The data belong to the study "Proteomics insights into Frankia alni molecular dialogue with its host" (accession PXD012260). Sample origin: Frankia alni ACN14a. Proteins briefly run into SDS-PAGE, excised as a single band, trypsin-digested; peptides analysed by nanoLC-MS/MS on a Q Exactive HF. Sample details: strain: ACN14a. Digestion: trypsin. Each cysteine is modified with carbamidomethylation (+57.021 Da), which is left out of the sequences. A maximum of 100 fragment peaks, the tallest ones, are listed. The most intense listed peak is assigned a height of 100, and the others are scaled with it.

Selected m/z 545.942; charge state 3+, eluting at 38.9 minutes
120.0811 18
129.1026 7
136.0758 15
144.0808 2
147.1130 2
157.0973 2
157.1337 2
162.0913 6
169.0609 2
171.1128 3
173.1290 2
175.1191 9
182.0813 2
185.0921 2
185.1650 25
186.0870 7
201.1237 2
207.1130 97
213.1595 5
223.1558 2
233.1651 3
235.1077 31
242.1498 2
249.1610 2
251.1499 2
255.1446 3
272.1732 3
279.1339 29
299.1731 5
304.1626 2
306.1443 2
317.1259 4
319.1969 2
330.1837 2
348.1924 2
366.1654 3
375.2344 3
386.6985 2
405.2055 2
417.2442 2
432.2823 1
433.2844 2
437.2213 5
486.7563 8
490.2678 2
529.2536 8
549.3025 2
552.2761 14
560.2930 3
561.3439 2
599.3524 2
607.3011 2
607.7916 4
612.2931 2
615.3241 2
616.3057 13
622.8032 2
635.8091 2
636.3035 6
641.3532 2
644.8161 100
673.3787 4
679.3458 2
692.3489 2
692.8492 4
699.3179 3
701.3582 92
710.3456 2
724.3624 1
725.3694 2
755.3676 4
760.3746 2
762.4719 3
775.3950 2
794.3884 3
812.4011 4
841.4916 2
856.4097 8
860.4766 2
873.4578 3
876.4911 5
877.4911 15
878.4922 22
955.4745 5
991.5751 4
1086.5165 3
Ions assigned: 175.12 y1 +R, 272.17 y2 +P, 529.25 y4 +PC, 386.70 y6^2+ +SR, 437.22 y7^2+ +T, 486.76 y8^2+ +V, 552.28 y9^2+ +M, 616.31 y10^2+ +Q, 644.82 y11^2+ +G, 701.36 y12^2+ +L, 235.11 b2 +SF, 348.19 b3 +L, 255.14 y2-NH3, 755.37 y6-NH3, 856.41 y7-NH3, 955.47 y8-NH3, 1086.52 y9-NH3, 607.30 y10-H2O^2+, 607.79 y10-NH3^2+, 635.81 y11-H2O^2+, 636.30 y11-NH3^2+, 692.35 y12-H2O^2+, 692.85 y12-NH3^2+, 330.18 b3-H2O, 207.11 a2, 171.11 int LG, 173.13 int VT-CO, 186.09 int GQ, 201.12 int VT, 299.17 int LGQ, 317.13 int GQM, 120.08 imm. F
Proposed sequence: SFLGQMVTSRPCPR
Est. probability: 0.99
Monoisotopic mass: 1634.8021 Da
Explained intensity: 67%
Backbone bonds with an ion: 10 of 13
Protein match: Chaperone protein DnaJ (dnaJ, Q0RP77)
Residues: 176-189
Organism: Frankia alni
Neutral mass: 1634.804 Da